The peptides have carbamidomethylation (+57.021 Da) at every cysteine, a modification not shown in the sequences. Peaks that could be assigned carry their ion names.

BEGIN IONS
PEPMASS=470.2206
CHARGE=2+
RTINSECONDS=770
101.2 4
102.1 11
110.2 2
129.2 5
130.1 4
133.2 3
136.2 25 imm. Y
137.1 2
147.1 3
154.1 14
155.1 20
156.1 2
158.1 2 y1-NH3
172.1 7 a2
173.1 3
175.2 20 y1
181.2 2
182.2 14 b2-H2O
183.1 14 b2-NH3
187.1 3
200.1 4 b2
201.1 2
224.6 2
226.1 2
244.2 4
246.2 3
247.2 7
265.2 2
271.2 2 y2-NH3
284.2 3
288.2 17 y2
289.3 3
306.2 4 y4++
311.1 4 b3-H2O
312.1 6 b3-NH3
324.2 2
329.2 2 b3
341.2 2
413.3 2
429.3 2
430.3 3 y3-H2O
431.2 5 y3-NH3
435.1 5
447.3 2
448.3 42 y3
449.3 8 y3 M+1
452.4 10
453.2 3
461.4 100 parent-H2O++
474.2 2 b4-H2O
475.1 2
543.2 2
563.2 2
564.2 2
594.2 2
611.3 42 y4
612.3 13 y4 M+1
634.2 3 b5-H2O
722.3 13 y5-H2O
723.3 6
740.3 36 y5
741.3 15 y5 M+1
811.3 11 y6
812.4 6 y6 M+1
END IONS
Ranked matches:
* QAEYCIR (0.99)
Elemental formula: C39H62N12O13S | Calculated mass: 938.4280 Da | Mass error: -1.4 ppm | Share of listed intensity explained: 74% | Cleavages seen: 6 of 6 | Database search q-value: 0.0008 | Source protein: Alpha-actinin-3 (ACTN3, Q08043) | Organism: Homo sapiens | Residues whose order the peaks leave open: none

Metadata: Sample origin: Homo sapiens. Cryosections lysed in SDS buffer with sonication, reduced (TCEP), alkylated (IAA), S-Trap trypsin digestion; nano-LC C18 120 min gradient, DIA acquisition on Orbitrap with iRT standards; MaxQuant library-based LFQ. Sample details: material: skeletal muscle biopsy; clinical group: healthy (no neuromuscular disorder); extract: whole tissue protein lysate, tryptic digest. The digestion used trypsin. Peptides were fragmented with HCD and the spectra were recorded on Orbitrap Fusion Lumos. Expect fragment mass errors of up to 0.5 m/z.